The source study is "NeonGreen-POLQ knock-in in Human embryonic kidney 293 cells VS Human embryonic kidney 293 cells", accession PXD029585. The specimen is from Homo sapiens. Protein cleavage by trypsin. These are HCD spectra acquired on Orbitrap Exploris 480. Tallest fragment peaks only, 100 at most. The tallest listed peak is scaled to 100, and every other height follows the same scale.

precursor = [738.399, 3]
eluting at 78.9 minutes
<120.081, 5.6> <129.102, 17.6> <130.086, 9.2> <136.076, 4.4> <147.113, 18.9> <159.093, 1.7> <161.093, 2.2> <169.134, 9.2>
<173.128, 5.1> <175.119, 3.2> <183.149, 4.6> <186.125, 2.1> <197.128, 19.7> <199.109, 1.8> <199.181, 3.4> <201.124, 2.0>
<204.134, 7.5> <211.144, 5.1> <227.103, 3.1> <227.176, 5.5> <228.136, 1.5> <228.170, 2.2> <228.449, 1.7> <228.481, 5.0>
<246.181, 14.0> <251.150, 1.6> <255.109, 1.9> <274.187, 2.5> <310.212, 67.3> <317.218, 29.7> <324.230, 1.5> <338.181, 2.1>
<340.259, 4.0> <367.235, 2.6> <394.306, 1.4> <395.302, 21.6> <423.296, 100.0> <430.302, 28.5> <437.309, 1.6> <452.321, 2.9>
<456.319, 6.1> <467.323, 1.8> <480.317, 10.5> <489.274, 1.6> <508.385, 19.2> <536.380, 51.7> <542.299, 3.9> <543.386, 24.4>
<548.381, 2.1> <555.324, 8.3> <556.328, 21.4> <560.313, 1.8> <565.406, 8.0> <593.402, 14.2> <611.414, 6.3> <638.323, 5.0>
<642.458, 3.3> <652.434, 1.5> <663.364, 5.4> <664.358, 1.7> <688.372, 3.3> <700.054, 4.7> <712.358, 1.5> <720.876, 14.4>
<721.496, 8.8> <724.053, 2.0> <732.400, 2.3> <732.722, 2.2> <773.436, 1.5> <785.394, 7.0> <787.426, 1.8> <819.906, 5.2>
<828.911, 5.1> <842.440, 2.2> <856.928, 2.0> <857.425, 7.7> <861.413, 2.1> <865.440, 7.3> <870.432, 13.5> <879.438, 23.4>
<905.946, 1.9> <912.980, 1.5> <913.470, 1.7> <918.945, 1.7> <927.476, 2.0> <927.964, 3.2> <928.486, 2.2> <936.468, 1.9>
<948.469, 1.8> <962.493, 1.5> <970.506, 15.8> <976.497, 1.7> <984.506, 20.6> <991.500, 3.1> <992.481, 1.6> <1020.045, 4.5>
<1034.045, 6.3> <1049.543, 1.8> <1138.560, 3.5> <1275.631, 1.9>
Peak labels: y1 (147.113), y2 (246.181), y4 (456.319), y7 (773.436), y18+++ (700.054), b9++ (542.299), b11++ (663.364), b12++ (720.876), b13++ (785.394), b14++ (828.911), b15++ (879.438), b16++ (927.964), b17++ (984.506), b18++ (1034.045), y1-H2O (129.102), y1-NH3 (130.086), y2-H2O (228.170), b2-NH3 (255.109), b12-NH3++ (712.358), b14-H2O++ (819.906), b15-H2O++ (870.432), precursor-H2O+++ (732.400), precursor-NH3+++ (732.722), int. PIV (310.212)
Rank 1: DRLSQVLRDLEDESTPIVK
Est. probability: 99%
Chemical formula: C94H161N27O34 | Explained intensity: 31% | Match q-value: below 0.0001 | Source protein: Endoplasmic reticulum transmembrane helix translocase (ATP13A1, Q9HD20) | Residues: 932-950 | Observed mass: 2212.175 Da | Order not fixed by the main ion series: R2-D9, L10-E11